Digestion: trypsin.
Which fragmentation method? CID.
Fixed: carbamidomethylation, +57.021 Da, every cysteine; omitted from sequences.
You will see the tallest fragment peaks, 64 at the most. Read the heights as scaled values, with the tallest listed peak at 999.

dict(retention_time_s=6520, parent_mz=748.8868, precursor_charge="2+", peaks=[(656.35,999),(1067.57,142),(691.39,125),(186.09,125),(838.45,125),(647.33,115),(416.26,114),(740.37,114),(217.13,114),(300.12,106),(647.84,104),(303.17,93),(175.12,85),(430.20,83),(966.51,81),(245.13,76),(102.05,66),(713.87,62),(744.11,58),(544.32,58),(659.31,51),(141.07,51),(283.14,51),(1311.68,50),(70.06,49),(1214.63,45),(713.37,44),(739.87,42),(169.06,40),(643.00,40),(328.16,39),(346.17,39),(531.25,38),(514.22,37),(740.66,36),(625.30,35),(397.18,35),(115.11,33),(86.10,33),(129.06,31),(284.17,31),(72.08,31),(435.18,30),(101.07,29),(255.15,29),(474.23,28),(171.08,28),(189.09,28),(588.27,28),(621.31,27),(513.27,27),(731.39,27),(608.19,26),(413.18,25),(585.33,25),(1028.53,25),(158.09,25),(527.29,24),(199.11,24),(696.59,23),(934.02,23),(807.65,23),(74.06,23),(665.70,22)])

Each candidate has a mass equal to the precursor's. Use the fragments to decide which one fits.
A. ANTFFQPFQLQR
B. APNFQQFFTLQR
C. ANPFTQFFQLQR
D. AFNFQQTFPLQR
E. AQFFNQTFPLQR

Final answer: C, ANPFTQFFQLQR.

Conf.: very strong, 99%
Fragment assignments: immonium P (70.06) | immonium T (74.06) | immonium L/I (86.10) | immonium Q (101.07) | a2 (158.09) | b2-NH3 (169.06) | y1 (175.12) | b2 (186.09) | internal PF-CO (217.13) | internal PF (245.13) | b3 (283.14) | y2 (303.17) | b4-NH3 (413.18) | y3 (416.26) | b4 (430.20) | b5-NH3 (514.22) | y4-NH3 (527.29) | b5 (531.25) | y4 (544.32) | y10-NH3++ (647.84) | y10++ (656.35) | b6 (659.31) | y5 (691.39) | y11++ (713.37) | p-H2O++ (739.87) | p-NH3++ (740.37) | y6 (838.45) | y7 (966.51) | y8 (1067.57) | y9 (1214.63) | y10 (1311.68)